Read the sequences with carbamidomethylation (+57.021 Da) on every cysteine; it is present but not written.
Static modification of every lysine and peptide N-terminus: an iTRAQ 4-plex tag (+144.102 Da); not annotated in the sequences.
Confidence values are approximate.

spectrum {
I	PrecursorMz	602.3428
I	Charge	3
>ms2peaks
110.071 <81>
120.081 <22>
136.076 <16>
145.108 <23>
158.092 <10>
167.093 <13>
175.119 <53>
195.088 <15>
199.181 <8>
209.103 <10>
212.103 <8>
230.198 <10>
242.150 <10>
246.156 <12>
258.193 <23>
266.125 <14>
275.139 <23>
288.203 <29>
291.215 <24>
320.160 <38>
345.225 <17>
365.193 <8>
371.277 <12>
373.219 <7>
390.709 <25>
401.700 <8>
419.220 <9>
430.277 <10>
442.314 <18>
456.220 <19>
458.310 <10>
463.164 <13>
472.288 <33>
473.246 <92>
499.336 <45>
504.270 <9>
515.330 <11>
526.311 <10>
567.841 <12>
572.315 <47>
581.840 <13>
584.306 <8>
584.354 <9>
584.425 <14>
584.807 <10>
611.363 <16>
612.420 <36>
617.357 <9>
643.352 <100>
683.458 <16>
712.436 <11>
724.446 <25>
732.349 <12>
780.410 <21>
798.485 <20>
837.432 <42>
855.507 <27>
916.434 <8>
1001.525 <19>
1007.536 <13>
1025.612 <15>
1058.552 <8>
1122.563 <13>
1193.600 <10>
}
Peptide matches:
1. LLAGLADGLGHAVPNSR - 0.99
Modifications: only the fixed ones | Molecular formula: C76[13C]3H133N24[15N]O23 | Bonds covered: 14 of 16 | From protein: Large ribosomal subunit protein mL50 (Mrpl50, Q8VDT9) | Measured neutral mass: 1804.007 Da | Order not fixed by the main ion series: P14-S16
Fragment matches:
ion	m/z
y(6)	643.352
y(4)	473.246
imm(H)	110.071
y(1)	175.119
y(5)	572.315
b(4)	499.336
y(8)	837.432
b(5)	612.420
b(8)	855.507
y(7)²⁺	390.709
cleaved tag	145.108
b(1)	258.193
y(7)	780.410
b(7)	798.485
y(4)-NH3	456.220
b(3)	442.314
b(6)	683.458
b(10)	1025.612
GH internal	195.088
GHA internal	266.125
a(5)	584.425
GH-CO internal	167.093
y(11)	1122.563
y(10)	1007.536
b(11)²⁺	581.840
b(2)	371.277
a(1)	230.198
LAG internal	242.150
y(12)	1193.600
y(1)-NH3	158.092
HA internal	209.103
b(12)²⁺	617.357
y(8)²⁺	419.220
y(10)²⁺	504.270
GLGH internal	365.193
PN internal	212.103

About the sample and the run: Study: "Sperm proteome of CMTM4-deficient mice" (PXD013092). The biological source of the sample is Mus musculus. Conditions of this sample: material: sperm; itraq mix: Cmtm4 knockout and wild type. enzyme=trypsin. The mass spectrometer used for acquisition was Q Exactive.